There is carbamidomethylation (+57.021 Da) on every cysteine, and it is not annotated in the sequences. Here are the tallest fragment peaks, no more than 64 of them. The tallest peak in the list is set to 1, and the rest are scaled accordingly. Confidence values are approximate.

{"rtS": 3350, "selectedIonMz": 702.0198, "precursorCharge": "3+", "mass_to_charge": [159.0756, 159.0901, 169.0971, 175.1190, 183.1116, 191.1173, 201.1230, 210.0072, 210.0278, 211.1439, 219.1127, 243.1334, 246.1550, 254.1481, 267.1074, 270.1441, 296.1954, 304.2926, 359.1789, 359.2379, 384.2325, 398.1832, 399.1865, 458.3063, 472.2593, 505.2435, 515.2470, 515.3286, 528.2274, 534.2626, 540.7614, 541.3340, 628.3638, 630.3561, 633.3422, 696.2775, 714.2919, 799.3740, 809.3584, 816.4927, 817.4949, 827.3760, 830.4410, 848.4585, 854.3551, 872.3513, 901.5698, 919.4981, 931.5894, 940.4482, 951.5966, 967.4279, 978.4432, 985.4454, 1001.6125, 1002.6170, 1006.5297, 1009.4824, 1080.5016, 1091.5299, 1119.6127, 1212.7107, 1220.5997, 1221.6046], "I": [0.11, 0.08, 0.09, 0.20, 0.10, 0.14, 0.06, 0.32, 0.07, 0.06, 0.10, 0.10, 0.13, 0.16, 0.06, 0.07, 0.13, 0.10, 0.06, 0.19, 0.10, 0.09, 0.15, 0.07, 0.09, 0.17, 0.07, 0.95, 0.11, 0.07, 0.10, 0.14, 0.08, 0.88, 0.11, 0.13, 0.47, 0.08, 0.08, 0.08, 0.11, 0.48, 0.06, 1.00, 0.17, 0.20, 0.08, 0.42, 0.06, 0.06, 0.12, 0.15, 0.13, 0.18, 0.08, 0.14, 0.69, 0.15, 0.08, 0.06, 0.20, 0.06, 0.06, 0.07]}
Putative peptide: SAPATEEGEILSAFADGVLAR
Est. probability: 99%
Lower-ranked matches: none found
Formula: C91H146N24O33
Monoisotopic mass: 2103.0484 Da
Explained intensity: 58%
Bonds covered: 12 of 20
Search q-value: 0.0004
Protein's organism: Toxoplasma gondii
Measured neutral mass: 2103.038 Da
Order taken from the database: S1-A2, P3-E9, F14-A15
Labelled peaks: 175.1190 y1, 246.1550 y2, 359.2379 y3, 458.3063 y4, 515.3286 y5, 630.3561 y6, 848.4585 y8, 919.4981 y9, 1006.5297 y10, 1119.6127 y11, 159.0756 b2, 872.3513 b9, 985.4454 b10, 830.4410 y8-H2O, 854.3551 b9-H2O, 967.4279 b10-H2O, 169.0971 int. AP, 183.1116 int. LS-H2O, 191.1173 int. AF-CO, 201.1230 int. LS, 219.1127 int. AF, 243.1334 int. EI, 270.1441 int. PAT, 399.1865 int. PATE, 528.2274 int. PATEE

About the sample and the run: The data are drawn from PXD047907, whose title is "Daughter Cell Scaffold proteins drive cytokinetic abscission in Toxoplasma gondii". Source species: Toxoplasma gondii GT1. Proteins were cut into peptides with trypsin. Acquisition was done on Q Exactive.